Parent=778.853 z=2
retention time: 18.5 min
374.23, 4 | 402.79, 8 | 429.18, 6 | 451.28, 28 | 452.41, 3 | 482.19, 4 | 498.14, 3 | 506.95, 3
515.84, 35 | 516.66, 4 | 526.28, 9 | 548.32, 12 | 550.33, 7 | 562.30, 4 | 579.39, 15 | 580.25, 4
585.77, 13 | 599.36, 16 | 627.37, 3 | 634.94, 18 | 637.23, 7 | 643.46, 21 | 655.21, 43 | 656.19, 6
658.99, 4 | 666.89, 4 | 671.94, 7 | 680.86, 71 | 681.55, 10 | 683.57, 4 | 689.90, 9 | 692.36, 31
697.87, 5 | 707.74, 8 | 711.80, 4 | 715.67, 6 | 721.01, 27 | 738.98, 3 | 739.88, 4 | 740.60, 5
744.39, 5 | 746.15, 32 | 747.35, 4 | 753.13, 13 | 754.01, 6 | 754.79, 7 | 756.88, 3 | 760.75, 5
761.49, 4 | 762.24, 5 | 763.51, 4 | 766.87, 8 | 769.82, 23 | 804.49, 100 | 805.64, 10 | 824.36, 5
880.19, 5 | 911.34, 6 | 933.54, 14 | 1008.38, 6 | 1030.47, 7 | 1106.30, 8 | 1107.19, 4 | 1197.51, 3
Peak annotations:
451.28: y1 +K[TMTpro]
579.39: y2 +Q
804.49: y4 +PQ
933.54: y5 +E
515.84: y6^2 +P
1197.51: y7 +S[Phospho]
599.36: y7^2
634.94: y8^2 +A
692.36: y9^2 +D
753.13: b6
1106.30: b9 +PQQ
562.30: y2-NH3
550.33: y7-H3PO4^2
585.77: y8-H3PO4^2
643.46: y9-H3PO4^2
429.18: b4-H3PO4
526.28: b5-H3PO4
655.21: b6-H3PO4
1008.38: b9-H3PO4
769.82: precursor-H2O^2
452.41: y1 M+1
580.25: y2 M+1
656.19: b6-H3PO4 M+1
754.01: b6 M+1
805.64: y4 M+1
1107.19: b9 M+1
Leading candidate: [Acetyl]-MDAS[Phospho]PEPQQK[TMTpro] (prob. 0.99)
Elemental formula: C56[13C]7H103N14[15N]2O25PS
Theoretical neutral mass: 1555.6914 Da
Backbone bonds with an ion: 8 of 9
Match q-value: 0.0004
Neutral mass: 1555.691 Da
Stretches of unproven order: P7-Q8

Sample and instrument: Material from Mus musculus was analysed. The sample: strain: Collaborative Cross strains (mixed in multiplex); material: kidney; treatment: fasted 6 hours; extract: Fe-NTA phosphopeptide enrichment; multiplexed samples: male and female mice of 58 Collaborative Cross strains plus pooled reference. The digest was prepared with trypsin. Fragmentation: CID. Fragments were measured at unit resolution, so match them within 0.5 m/z.